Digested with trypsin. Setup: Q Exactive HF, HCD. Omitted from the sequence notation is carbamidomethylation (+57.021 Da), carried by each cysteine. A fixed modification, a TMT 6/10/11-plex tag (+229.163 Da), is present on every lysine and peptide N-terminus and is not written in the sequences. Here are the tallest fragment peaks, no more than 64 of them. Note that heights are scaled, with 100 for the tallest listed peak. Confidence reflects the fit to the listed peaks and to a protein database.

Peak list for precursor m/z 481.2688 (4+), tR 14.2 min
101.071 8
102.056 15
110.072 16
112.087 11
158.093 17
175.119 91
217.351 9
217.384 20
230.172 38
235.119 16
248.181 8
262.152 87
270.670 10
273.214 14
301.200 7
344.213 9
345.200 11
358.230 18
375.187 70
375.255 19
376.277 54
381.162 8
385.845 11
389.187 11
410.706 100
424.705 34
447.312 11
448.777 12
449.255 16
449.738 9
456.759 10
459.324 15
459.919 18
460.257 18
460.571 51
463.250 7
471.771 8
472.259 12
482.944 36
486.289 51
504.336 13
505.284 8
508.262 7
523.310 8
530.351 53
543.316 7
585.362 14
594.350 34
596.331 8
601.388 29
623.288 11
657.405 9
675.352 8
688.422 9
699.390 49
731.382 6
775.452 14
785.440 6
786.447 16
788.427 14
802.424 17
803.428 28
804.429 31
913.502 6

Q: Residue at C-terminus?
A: Lysine (K).

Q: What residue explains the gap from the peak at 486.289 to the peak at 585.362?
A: The gap comes to 99.073. The residue that fits is valine (V), residue mass 99.068.

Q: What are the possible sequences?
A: QQVEQAPHSSPGAK 99%

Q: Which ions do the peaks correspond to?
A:
Q immonium 101.071
E immonium 102.056
H immonium 110.072
cleaved tag 230.172
y4++ 301.200
b1+ 358.230
y1+ 376.277
y2+ 447.312
y7++ 456.759
b2+ 486.289
y3+ 504.336
y8++ 505.284
b3+ 585.362
y4+ 601.388
y5+ 688.422
y6+ 775.452
b6+ 913.502